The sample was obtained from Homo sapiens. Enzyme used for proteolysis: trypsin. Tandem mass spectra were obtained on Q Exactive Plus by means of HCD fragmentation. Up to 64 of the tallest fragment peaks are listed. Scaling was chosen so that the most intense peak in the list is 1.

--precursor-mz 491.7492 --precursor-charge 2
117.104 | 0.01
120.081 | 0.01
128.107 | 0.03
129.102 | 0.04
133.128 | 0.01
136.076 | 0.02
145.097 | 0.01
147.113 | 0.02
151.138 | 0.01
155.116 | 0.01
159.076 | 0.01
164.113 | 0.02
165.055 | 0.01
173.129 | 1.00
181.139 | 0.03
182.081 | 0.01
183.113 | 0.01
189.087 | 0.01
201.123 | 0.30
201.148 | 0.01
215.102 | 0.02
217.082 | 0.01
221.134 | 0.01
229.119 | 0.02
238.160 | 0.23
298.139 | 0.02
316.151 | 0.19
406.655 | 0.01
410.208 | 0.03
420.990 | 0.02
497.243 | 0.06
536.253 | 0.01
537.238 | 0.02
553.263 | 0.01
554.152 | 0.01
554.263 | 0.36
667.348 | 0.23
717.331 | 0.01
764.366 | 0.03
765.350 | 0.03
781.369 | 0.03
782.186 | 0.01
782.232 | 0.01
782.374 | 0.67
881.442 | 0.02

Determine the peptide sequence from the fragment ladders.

The precursor sits at m/z 491.7492 with charge 2+, so the neutral mass is 981.484 Da.

y fragments, read from the C-terminus, starting with one water and one proton (19.018):
y1 181.139: +162.121 = R(+6.02)
y2 238.160: +57.021 = G
y4 410.208: +172.048 = tentatively D + G, order unknown
y5 497.243: +87.035 = S
y6 554.263: +57.020 = G
y7 667.348: +113.085 = L/I
y8 782.374: +115.026 = D
y9 881.442: +99.068 = V
From the final y ion to the whole peptide (MH+): 101.05 = T

b series | from N-terminus | start H+ (1.007):
b2 201.123: +200.116 = tentatively L/I + S, or T + V, order unknown
b3 316.151: +115.028 = D

Combined: TVDLGS<172.048>GR(+6.02). These steps give only the mass of each gap. Read L as L or I.

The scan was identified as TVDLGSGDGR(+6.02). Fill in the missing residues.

172.048 = GD (calculated 172.048)
Calculated mass 981.482 Da; observed 981.484 Da.

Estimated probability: 0.99
Peaks accounted for: 164.113 y1-NH3 | 173.129 a2 | 181.139 y1 | 183.113 b2-H2O | 201.123 b2 | 215.102 internal VD | 221.134 y2-NH3 | 229.119 internal DL | 238.160 y2 | 298.139 b3-H2O | 316.151 b3 | 410.208 y4 | 497.243 y5 | 536.253 y6-H2O | 537.238 y6-NH3 | 554.263 y6 | 667.348 y7 | 764.366 y8-H2O | 765.350 y8-NH3 | 782.374 y8 | 881.442 y9